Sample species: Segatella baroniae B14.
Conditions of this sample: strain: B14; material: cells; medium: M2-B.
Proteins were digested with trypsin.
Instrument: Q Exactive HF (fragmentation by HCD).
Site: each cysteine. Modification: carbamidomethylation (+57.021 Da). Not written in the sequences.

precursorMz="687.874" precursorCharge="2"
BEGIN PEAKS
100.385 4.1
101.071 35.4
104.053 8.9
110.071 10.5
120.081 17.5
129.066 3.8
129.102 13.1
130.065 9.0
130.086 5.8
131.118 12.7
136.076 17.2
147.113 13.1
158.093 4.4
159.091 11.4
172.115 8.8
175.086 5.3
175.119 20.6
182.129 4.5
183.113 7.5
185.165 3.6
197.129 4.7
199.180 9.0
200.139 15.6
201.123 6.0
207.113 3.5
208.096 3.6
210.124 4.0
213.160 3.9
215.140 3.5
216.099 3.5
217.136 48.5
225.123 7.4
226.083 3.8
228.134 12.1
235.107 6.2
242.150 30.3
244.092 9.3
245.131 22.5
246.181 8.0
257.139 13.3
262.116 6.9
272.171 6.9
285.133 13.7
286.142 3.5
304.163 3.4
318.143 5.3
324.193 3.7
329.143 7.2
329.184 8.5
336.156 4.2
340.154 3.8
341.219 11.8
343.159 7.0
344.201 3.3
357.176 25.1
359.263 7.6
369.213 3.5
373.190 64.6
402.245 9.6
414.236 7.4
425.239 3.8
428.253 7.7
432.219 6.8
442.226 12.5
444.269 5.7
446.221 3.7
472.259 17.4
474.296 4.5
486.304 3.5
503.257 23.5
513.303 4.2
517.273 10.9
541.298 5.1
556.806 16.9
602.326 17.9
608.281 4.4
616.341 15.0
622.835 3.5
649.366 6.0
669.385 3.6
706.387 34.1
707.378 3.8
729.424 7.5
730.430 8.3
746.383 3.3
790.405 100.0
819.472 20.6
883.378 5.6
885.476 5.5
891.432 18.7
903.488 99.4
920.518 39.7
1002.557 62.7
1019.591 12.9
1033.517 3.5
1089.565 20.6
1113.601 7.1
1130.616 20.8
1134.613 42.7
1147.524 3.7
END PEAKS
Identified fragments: 790.405 = y(7), 903.488 = y(8), 373.190 = b(3), 1002.557 = y(9), 217.136 = a(2), 101.071 = Imm-Q, 503.257 = y(4), 245.131 = b(2), 1130.616 = y(10), 175.119 = y(1), 602.326 = y(5), 472.259 = b(4), 556.806 = y(10)-H2O^2, 200.139 = internal QV-CO, 228.134 = internal QV, 341.219 = internal LQV, 104.053 = Imm-M, 329.143 = internal AQE, 432.219 = y(3), 885.476 = y(8)-H2O, 197.129 = internal LT-H2O, 158.093 = y(1)-NH3, 213.160 = internal VL, 185.165 = internal VL-CO, 215.140 = internal LT, 304.163 = y(2)
Peptide candidates: {"MLQVLTSVAQER": "99%"}
Mods: none | Molecular formula: C58H103N17O19S | Share of listed intensity explained: 48% | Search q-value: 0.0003 | Protein: Beta-mannosidase (PBR_0369, D8DY20) | Protein positions: 237-248 | Organism: Segatella baroniae
Another precursor seems to contribute: LQDVTIGYTLPR, charge 2, m/z 688.38; its peaks: 242.150 = b(2), 272.171 = y(2), 357.176 = b(3), 486.304 = y(4), 649.366 = y(5), 706.387 = y(6), 819.472 = y(7), 920.518 = y(8), 1019.591 = y(9), 1134.613 = y(10)